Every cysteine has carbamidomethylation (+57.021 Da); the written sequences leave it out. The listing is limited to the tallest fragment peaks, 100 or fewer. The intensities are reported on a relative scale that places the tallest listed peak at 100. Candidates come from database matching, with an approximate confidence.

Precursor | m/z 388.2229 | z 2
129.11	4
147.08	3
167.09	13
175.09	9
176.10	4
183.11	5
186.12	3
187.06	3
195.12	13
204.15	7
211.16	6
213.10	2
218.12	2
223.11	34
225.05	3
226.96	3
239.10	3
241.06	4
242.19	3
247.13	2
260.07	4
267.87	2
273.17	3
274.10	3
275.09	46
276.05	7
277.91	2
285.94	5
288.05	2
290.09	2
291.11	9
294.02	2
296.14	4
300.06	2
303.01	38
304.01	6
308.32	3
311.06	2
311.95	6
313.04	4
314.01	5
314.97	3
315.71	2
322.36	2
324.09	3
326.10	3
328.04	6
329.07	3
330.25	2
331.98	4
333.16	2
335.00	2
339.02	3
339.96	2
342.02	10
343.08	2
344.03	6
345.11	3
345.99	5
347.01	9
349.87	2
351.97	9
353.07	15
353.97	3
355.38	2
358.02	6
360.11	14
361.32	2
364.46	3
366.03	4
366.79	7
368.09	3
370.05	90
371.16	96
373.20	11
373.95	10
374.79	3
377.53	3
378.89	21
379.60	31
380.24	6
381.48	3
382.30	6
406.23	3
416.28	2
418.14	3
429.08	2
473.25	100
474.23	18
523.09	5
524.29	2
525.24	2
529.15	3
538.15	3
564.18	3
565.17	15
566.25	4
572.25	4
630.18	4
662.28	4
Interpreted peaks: 147.08: y1 +K, 204.15: y2 +G, 416.28: y4 +LV, 473.25: y5 +G, 360.11: b3 +(+42.01)-M(+15.99)IG, 572.25: b5 +LV, 342.02: b3-H2O, 275.09: a2, 303.01: b2 or y3, 379.60: prec-H2O++, 474.23: y5 isotope
Leading candidate: (+42.01)-M(+15.99)IGLVGK 99%
Chemical formula: C34H62N8O10S
Calculated monoisotopic mass: 774.4310 Da
Mass error: +0.4 ppm
Matched intensity: 31%
Bonds covered: 4 of 6
Protein: Large ribosomal subunit protein uL3 (rplC, P60440)
Measured neutral mass: 774.431 Da
Order not fixed by the main ion series: M1-I2, L4-V5

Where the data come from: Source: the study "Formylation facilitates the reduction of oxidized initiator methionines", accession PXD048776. Sample species: Escherichia coli. Sample conditions: method: C18 nanoLC, Orbitrap Fusion Lumos, positive mode, DDA CID. Proteolysis: trypsin. Fragmented by CID. Expect fragment mass errors of up to 0.5 m/z.